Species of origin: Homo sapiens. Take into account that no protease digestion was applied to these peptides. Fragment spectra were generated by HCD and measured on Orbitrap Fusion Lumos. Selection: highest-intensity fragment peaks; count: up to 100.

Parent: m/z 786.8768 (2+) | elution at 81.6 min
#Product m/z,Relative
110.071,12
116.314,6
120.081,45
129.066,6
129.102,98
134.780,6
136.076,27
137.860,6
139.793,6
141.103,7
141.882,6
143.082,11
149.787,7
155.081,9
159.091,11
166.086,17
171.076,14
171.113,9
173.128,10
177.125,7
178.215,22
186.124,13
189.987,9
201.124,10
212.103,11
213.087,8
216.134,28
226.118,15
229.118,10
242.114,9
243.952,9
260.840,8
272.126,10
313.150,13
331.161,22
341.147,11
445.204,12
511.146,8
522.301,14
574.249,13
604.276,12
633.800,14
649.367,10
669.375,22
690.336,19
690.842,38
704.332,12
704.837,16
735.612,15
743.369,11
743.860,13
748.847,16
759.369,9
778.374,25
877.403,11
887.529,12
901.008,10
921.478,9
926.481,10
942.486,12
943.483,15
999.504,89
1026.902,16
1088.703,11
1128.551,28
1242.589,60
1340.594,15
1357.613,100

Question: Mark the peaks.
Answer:
y1: 166.086
y4: 522.301
y5: 669.375
y7: 942.486
y8: 999.504
y9: 1128.551
y10: 1242.589
y11: 1357.613
y12++: 743.369
b2: 216.134
b3: 331.161
b4: 445.204
b5: 574.249
b10++: 604.276
b12++: 704.332
y11-NH3: 1340.594
b3-H2O: 313.150
precursor-NH3++: 778.374
int SL-CO: 173.128
int SL: 201.124
immonium F: 120.081
immonium W: 159.091
b12++ 13C: 704.837

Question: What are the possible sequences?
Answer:
1) SKDNEGSWFRSLF (almost certain, 99%)

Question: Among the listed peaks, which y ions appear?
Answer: y1, y4, y5, y7, y8, y9, y10, y11 and y12.

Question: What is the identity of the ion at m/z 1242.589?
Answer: That peak, m/z 1242.589, is y10: the last 10 residues (NEGSWFRSLF), charge 1+.